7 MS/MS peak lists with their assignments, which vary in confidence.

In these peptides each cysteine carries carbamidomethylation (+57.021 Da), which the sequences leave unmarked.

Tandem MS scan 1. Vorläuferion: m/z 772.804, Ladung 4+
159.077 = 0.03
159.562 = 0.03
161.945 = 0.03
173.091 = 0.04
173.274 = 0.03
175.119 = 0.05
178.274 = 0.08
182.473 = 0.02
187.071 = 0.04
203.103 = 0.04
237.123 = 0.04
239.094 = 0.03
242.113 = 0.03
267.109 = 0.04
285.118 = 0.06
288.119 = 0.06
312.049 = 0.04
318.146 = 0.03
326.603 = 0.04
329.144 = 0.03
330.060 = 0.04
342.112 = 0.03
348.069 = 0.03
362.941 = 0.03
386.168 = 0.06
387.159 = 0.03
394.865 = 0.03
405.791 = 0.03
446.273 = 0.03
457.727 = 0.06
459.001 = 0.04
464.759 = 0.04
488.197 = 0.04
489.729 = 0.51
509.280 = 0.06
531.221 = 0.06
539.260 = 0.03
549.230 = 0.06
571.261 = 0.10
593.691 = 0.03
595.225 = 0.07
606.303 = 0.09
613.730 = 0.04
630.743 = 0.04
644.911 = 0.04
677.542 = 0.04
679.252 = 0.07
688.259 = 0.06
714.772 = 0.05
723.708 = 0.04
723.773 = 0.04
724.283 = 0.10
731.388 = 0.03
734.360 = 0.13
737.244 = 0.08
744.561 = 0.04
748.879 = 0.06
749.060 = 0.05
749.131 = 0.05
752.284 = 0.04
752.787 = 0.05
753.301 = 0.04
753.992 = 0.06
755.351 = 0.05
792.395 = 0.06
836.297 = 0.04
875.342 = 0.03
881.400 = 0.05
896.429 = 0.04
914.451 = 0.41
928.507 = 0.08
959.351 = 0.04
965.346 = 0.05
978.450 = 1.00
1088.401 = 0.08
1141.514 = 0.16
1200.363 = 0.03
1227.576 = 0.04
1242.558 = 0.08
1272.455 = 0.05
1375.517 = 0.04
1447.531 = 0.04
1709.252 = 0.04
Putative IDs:
1) MS(ph)DEEHTFETADAGSSATYPM(ox)QCSALR | 60%
2) MSDEEHT(ph)FETADAGSSATYPM(ox)QCSALR | 35%
Too few site-determining ions to place the modification firmly.
Ions assigned (first sequence): 175.12: y1 +R, 446.27: y4 +SAL, 606.30: y5 +C, 734.36: y6 +Q, 881.40: y7 +M(ox), 978.45: y8 +P, 489.73: y8²⁺, 1141.51: y9 +Y, 571.26: y9²⁺, 1242.56: y10 +T, 593.69: b9²⁺, 737.24: b12²⁺ +TAD, 914.45: y8-CH4SO, 457.73: y8-CH4SO²⁺, 539.26: y9-CH4SO²⁺, 959.35: b8-H3PO4, 1088.40: b9-H3PO4, 595.23: b10-H3PO4²⁺, 630.74: b11-H3PO4²⁺, 1375.52: b12-H3PO4, 688.26: b12-H3PO4²⁺, 723.77: b13-H3PO4²⁺, 752.28: b14-H3PO4²⁺, 965.35: b18-H2O²⁺, 159.08: int(SA), 173.09: int(TA), 187.07: int(AD), 267.11: int(EH), 288.12: int(TAD), 752.79: b14-H3PO4²⁺ M+1, 753.30: b14-H3PO4²⁺ M+2

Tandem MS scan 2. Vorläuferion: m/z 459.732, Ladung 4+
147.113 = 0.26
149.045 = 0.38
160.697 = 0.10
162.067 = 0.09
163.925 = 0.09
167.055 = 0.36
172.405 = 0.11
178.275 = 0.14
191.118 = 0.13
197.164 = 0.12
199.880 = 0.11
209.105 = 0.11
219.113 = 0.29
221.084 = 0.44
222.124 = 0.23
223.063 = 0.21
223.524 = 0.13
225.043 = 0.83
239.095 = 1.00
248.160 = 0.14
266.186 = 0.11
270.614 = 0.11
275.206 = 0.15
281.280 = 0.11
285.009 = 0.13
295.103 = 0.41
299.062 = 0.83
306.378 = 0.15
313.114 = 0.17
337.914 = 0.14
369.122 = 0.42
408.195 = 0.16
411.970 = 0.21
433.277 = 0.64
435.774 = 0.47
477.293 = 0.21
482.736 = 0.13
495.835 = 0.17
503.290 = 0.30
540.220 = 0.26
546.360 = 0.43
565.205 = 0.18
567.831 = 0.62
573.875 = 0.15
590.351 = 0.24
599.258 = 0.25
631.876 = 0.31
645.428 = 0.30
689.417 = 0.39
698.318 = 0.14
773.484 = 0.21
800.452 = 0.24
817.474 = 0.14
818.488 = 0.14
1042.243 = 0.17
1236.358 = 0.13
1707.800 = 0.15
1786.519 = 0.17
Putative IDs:
1) NFHAEVST(ph)PQVLSAKK | 90%
2) NFHAEVS(ph)TPQVLSAKK | 10%
Too few site-determining ions to place the modification firmly.
Ions assigned (first sequence): 147.11: y1 +K, 275.21: y2 +K, 433.28: y4 +SA, 546.36: y5 +L, 645.43: y6 +V, 773.48: y7 +Q, 435.77: y8²⁺ +P, 599.26: b5, 698.32: b6 +V, 477.29: y9-H3PO4²⁺

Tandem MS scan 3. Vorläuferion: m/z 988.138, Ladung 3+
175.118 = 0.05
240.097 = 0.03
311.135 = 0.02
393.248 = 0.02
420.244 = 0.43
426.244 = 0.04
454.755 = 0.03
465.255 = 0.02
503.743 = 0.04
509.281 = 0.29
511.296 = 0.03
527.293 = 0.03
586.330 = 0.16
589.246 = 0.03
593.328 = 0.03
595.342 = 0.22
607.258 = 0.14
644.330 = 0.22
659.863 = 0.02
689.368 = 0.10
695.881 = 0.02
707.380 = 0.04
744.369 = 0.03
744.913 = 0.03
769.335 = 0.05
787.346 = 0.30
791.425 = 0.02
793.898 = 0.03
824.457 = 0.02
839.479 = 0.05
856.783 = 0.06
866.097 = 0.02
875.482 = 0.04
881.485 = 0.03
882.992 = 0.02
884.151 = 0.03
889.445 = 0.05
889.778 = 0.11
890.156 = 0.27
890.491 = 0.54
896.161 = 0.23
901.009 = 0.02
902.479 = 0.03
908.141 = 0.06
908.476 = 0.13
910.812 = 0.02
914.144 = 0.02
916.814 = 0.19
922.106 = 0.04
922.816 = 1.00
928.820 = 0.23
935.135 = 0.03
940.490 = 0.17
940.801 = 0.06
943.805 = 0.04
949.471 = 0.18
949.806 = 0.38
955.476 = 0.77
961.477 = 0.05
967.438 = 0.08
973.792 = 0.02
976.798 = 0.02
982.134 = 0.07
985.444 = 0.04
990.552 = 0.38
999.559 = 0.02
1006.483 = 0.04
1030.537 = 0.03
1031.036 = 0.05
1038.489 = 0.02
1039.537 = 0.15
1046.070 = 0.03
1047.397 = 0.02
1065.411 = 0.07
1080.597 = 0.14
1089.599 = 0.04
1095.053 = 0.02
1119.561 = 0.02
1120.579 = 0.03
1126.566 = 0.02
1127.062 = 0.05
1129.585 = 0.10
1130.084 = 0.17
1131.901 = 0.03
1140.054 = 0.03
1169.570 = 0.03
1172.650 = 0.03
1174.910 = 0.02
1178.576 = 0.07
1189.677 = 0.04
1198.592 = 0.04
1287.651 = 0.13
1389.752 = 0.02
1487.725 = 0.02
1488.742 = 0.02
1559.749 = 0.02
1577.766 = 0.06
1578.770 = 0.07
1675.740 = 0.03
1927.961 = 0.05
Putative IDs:
1) TPART(ph)PT(ph)PTPPVVAEPAIS(ph)PRPVSQR | 85%
2) T(ph)PARTPT(ph)PTPPVVAEPAIS(ph)PRPVSQR | 10%
Too few site-determining ions to place the modification firmly.
Ions assigned (first sequence): 175.12: y1 +R, 586.33: y5, 839.48: y7 +PR, 420.24: y7²⁺, 1006.48: y8 +S(ph), 503.74: y8²⁺, 1119.56: y9 +I, 1287.65: y11 +PA, 644.33: y11²⁺, 1487.73: y13 +AE, 744.37: y13²⁺, 793.90: y14²⁺ +V, 940.49: y17²⁺ +PPV, 1039.54: y19²⁺ +PT, 1178.58: y21²⁺ +PT(ph), 922.11: y24³⁺ +ART(ph), 426.24: b4, 607.26: b5 +T(ph), 1675.74: b15, 454.76: y8-H3PO4²⁺, 511.30: y9-H3PO4²⁺, 1189.68: y11-H3PO4, 595.34: y11-H3PO4²⁺, 659.86: y12-H3PO4²⁺, 1389.75: y13-H3PO4, 744.91: y14-H3PO4²⁺, 990.55: y19-H3PO4²⁺, 1030.54: y19-H2O²⁺, 1031.04: y19-NH3²⁺, 1129.59: y21-H3PO4²⁺, 1169.57: y21-H2O²⁺, 509.28: b5-H3PO4, 589.25: b5-H2O, 787.35: b7-H3PO4, 985.44: b9-H3PO4, 1065.41: b9-H2O, 1577.77: b15-H3PO4, 1140.05: b21-H3PO4²⁺, 955.48: precursor-H3PO4³⁺, 982.13: precursor-H2O³⁺, 393.25: int(PPVV), 593.33: int(PPVVAE), 1120.58: y9 M+1, 1130.08: y21-H3PO4²⁺ M+1, 1488.74: y13 M+1, 1578.77: b15-H3PO4 M+1

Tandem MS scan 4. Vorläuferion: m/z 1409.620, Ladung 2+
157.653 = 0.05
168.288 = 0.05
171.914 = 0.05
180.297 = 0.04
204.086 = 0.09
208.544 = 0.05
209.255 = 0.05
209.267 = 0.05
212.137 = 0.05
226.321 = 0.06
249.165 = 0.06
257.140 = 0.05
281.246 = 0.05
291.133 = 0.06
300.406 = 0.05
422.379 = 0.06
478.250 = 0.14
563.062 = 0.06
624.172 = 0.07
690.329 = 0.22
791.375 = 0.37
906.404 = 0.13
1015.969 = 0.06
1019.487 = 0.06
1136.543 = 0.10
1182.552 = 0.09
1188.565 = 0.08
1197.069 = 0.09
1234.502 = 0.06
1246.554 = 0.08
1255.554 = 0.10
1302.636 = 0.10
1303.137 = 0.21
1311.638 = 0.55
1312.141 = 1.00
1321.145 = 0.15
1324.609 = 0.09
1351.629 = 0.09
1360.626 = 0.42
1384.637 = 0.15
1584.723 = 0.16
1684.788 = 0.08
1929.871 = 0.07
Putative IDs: no peptide assigned

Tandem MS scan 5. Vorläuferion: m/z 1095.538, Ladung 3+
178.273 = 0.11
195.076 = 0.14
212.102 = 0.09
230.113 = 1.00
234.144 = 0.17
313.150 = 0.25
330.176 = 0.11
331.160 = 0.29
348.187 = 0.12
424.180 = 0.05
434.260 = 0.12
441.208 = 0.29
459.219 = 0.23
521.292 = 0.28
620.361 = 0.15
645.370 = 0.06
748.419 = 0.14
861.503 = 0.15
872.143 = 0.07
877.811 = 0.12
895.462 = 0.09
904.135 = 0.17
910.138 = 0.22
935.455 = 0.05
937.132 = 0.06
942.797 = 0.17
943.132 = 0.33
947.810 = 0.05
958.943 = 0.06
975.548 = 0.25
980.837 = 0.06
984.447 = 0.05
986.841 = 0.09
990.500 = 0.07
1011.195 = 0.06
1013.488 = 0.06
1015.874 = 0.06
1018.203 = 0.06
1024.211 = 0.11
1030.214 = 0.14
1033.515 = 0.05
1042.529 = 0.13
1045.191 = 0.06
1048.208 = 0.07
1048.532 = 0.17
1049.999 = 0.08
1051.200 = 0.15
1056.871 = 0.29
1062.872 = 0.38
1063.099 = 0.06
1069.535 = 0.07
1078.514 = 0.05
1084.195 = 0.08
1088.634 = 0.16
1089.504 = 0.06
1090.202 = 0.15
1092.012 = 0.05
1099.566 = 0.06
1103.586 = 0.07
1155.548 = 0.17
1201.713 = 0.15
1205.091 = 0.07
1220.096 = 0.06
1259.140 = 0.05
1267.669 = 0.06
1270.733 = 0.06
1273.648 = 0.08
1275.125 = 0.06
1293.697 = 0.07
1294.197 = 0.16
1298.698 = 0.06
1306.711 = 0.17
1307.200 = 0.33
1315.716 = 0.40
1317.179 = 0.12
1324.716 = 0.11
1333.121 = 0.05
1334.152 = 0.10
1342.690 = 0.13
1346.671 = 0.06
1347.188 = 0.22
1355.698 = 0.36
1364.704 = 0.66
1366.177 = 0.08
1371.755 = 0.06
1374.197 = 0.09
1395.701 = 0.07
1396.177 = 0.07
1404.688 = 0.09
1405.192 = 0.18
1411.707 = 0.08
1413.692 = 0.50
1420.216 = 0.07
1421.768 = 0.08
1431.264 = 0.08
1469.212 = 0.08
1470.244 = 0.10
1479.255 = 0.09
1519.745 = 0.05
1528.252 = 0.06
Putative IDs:
1) TQTQPPSHLLS(ph)TSRSNTS(ph)LLNLQVSSLSK | 30%
2) TQTQPPSHLLSTSRS(ph)NTS(ph)LLNLQVSSLSK | 25%
3) TQTQPPSHLLSTS(ph)RSNTS(ph)LLNLQVSSLSK | 20%
4) TQTQPPSHLLST(ph)SRSNTS(ph)LLNLQVSSLSK | 10%
5) another sequence or form | 15%
Too few site-determining ions to place the modification firmly.
Ions assigned (first sequence): 234.14: y2 +SK, 434.26: y4 +SL, 521.29: y5 +S, 620.36: y6 +V, 748.42: y7 +Q, 861.50: y8 +L, 975.55: y9 +N, 1088.63: y10 +L, 1201.71: y11 +L, 1413.69: y25²⁺, 1528.25: y27²⁺ +TQ, 230.11: b2 +TQ, 331.16: b3 +T, 459.22: b4 +Q, 990.50: b9, 1103.59: b10 +L, 958.94: b17²⁺, 1333.12: b23²⁺, 1270.73: y12-H3PO4, 1042.53: y19-H3PO4²⁺, 1364.70: y25-H3PO4²⁺, 1404.69: y25-H2O²⁺, 1405.19: y25-NH3²⁺, 1469.21: y26-NH3²⁺, 1479.26: y27-H3PO4²⁺, 1519.75: y27-NH3²⁺, 212.10: b2-H2O, 313.15: b3-H2O, 441.21: b4-H2O, 1273.65: b12-H3PO4, 1050.00: b19-H3PO4²⁺, 1220.10: b22-H3PO4²⁺, 1062.87: precursor-H3PO4³⁺, 645.37: int(PPSHLL)

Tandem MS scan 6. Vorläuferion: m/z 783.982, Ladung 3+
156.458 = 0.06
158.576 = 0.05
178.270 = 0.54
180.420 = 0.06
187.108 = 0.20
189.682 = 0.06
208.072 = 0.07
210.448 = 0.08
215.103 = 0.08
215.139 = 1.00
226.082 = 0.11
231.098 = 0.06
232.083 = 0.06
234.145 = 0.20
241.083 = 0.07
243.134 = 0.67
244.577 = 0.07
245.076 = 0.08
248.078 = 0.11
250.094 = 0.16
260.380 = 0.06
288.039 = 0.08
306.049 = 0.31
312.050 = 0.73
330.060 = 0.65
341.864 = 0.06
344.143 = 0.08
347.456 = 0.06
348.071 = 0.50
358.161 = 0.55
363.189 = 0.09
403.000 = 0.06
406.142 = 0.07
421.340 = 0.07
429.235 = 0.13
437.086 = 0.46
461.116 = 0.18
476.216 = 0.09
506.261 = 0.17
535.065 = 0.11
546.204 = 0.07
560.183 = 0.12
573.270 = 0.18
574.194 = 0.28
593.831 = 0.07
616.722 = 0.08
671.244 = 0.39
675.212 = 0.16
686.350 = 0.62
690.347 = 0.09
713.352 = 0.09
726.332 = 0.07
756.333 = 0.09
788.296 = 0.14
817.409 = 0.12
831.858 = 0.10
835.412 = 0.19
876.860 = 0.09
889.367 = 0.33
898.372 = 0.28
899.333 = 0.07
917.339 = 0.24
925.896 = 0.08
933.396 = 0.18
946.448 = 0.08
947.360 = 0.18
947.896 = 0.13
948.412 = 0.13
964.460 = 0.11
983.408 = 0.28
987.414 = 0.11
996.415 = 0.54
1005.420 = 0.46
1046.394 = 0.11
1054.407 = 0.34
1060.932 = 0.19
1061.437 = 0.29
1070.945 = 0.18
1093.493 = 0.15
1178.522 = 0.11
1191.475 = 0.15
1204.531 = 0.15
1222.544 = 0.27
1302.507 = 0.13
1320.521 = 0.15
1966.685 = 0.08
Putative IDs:
1) LEDVDDDDIEEESTSS(ph)KESK | 35%
2) LEDVDDDDIEEESTS(ph)SKESK | 35%
3) LEDVDDDDIEEES(ph)TSSKESK | 15%
4) LEDVDDDDIEEEST(ph)SSKESK | 10%
Too few site-determining ions to place the modification firmly.
Ions assigned (first sequence): 234.15: y2 +SK, 363.19: y3 +E, 933.40: y8, 1191.48: y10 +EE, 1320.52: y11 +E, 947.36: y16²⁺, 1054.41: y18²⁺ +DV, 243.13: b2 +LE, 358.16: b3 +D, 917.34: b8, 835.41: y8-H3PO4, 964.46: y9-H3PO4, 1093.49: y10-H3PO4, 1222.54: y11-H3PO4, 1302.51: y11-H2O, 898.37: y16-H3PO4²⁺, 1005.42: y18-H3PO4²⁺, 899.33: b8-H2O, 215.14: a2, 344.14: int(EDV), 461.12: int(DDDD)

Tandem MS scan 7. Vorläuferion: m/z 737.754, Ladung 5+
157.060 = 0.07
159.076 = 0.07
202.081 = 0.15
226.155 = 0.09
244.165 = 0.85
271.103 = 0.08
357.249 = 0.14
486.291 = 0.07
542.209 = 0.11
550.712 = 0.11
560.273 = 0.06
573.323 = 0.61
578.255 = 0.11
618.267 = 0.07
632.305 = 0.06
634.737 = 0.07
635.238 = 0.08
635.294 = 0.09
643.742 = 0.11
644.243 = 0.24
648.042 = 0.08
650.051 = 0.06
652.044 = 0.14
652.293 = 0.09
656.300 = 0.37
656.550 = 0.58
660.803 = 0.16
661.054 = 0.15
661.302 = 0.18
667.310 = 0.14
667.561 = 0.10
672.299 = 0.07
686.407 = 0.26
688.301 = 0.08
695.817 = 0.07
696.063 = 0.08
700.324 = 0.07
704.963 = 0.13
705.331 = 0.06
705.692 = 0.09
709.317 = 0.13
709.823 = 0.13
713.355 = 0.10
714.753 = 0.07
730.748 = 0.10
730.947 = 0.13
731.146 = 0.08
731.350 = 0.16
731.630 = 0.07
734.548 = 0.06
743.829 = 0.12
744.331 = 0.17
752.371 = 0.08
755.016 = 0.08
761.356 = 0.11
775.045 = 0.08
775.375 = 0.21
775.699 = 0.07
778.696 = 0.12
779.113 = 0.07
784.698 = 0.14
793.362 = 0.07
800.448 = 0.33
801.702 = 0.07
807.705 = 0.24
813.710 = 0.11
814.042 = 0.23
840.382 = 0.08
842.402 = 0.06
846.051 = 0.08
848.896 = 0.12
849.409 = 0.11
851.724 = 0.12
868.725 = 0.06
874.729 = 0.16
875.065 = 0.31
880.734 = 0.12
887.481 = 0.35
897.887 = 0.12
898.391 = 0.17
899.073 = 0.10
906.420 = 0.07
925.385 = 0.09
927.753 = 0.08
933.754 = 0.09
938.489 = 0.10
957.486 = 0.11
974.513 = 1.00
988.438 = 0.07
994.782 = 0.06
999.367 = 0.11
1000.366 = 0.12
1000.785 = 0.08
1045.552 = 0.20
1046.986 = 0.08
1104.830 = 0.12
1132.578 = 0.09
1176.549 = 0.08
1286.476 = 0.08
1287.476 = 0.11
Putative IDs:
1) NSSHKEDNDKYVS(ph)PIKAVTSASNSASSNISEIPK | 90%
Ions assigned: 244.17: y2 +PK, 357.25: y3 +I, 486.29: y4 +E, 573.32: y5 +S, 686.41: y6 +I, 800.45: y7 +N, 887.48: y8 +S, 974.51: y9 +S, 1045.55: y10 +A, 1132.58: y11 +S, 202.08: b2 +NS, 578.26: b10²⁺, 709.32: b12²⁺ +YV, 897.89: b15²⁺ +S(ph)PI, 1046.99: b18²⁺ +KAV, 1176.55: b21²⁺ +TSA, 784.70: b21³⁺, 813.71: b22³⁺ +S, 851.72: b23³⁺ +N, 880.73: b24³⁺ +S, 226.16: y2-H2O, 957.49: y9-NH3, 271.10: b3-H2O, 743.83: b13-H3PO4²⁺, 848.90: b15-H3PO4²⁺, 988.44: b17-H2O²⁺, 159.08: int(SA), 709.82: b12²⁺ M+1, 744.33: b13-H3PO4²⁺ M+1, 814.04: b22³⁺ M+1, 849.41: b15-H3PO4²⁺ M+1, 898.39: b15²⁺ M+1

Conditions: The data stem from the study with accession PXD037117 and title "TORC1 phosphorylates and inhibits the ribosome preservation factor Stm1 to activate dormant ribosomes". Organisms in this study: Saccharomyces cerevisiae and Homo sapiens. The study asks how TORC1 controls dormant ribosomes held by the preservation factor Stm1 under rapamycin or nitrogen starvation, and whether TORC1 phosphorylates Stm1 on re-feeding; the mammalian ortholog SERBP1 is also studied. Mass spectrometer used: Orbitrap Fusion Lumos.